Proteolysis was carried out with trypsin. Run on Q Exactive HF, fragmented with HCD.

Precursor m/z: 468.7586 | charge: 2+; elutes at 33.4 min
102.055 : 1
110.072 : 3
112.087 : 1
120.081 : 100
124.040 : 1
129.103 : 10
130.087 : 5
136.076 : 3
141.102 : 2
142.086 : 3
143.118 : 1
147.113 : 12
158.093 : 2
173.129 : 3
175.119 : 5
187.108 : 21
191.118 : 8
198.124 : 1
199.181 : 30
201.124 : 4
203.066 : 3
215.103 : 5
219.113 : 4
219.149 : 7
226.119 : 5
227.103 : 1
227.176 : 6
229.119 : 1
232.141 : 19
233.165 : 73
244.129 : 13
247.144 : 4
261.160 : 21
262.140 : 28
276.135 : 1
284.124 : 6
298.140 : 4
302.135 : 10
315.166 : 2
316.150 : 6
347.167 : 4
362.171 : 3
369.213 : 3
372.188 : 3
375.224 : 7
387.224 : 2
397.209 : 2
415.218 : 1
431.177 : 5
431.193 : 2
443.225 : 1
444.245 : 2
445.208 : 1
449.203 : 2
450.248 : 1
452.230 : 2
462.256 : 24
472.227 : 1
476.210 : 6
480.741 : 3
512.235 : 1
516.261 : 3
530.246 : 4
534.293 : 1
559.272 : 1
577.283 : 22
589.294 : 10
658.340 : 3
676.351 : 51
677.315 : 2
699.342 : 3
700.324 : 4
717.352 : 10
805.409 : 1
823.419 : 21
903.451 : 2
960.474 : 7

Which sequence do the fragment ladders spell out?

The uncharged mass of the precursor at m/z 468.7586 (2+) is 935.503 Da.

y ions read from the C-terminal end; the starting point is water plus a proton (19.018):
y1 147.113: +128.095 = K
y2 262.140: +115.027 = D
y3 375.224: +113.084 = L/I
y4 462.256: +87.032 = S
y5 577.283: +115.027 = D
y6 676.351: +99.068 = V
y7 823.419: +147.068 = F
Last y ion to whole peptide (MH+): 113.09 = L/I

Result: LFVDSLDK, 935.496 Da (calculated). Telling L from I takes more than these masses.

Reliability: 0.99
Peaks accounted for: {"immonium F": 120.081, "y1-H2O+": 129.103, "y1-NH3+": 130.087, "y1+": 147.113, "internal SL-CO": 173.129, "internal VD-CO": 187.108, "internal SL": 201.124, "internal DS": 203.066, "internal VD": 215.103, "internal FV-CO": 219.149, "internal LD": 229.119, "a2+": 233.165, "y2-H2O+": 244.129, "internal FV": 247.144, "b2+": 261.160, "y2+": 262.140, "internal VDS-H2O": 284.124, "internal DSL-H2O": 298.140, "internal VDS": 302.135, "internal DSL": 316.150, "internal FVD": 362.171, "y3+": 375.224, "internal VDSL": 415.218, "internal DSLD": 431.177, "y4-H2O+": 444.245, "internal FVDS": 449.203, "y4+": 462.256, "y5-H2O+": 559.272, "y5+": 577.283, "y6-H2O+": 658.340, "y6+": 676.351, "y7-H2O+": 805.409, "y7+": 823.419}